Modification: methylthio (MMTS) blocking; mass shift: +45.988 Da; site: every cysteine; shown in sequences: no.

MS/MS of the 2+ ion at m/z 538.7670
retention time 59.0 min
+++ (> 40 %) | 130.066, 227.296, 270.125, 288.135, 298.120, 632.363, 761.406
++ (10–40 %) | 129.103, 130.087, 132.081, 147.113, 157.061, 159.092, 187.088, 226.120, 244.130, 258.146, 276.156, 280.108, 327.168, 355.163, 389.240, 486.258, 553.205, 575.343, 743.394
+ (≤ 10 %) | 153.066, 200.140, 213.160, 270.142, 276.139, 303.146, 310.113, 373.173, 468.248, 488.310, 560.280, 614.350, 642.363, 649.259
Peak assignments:
- y_1 +K, 147.11
- y_2 +E, 276.16
- y_3 +L, 389.24
- y_4 +V, 488.31
- y_5 +S, 575.34
- y_6 +G, 632.36
- y_7 +E, 761.41
- y_1-H2O, 129.10
- y_1-NH3, 130.09
- y_2-H2O, 258.15
- y_6-H2O, 614.35
- y_7-H2O, 743.39
- b_2-H2O, 298.12
- a_2, 288.14
- internal-VL, 213.16
- internal-GSV-H2O, 226.12
- internal-GSV, 244.13
- internal-EGSV, 373.17
- immonium W, 159.09
Interpretation: EWEGSVLEK
Reliability: confident, 99%
Not ruled out: none in contention
Modifications: none
Chemical formula: C48H73N11O17
Calculated monoisotopic mass: 1075.5186 Da
Mass error: +0.8 ppm
Cleavages seen: 7 of 8
Measured neutral mass: 1075.519 Da

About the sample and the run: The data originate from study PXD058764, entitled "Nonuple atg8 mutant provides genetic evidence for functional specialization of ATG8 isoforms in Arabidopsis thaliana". The sample analysed here came from Arabidopsis thaliana. Sample details: strain: Col-0; material: seedlings, 7-day-old; extract: streptavidin pull-down of biotinylated proteins, on-bead trypsin digest. The digesting enzyme was trypsin. Recorded with HCD fragmentation (instrument: Orbitrap Exploris 480).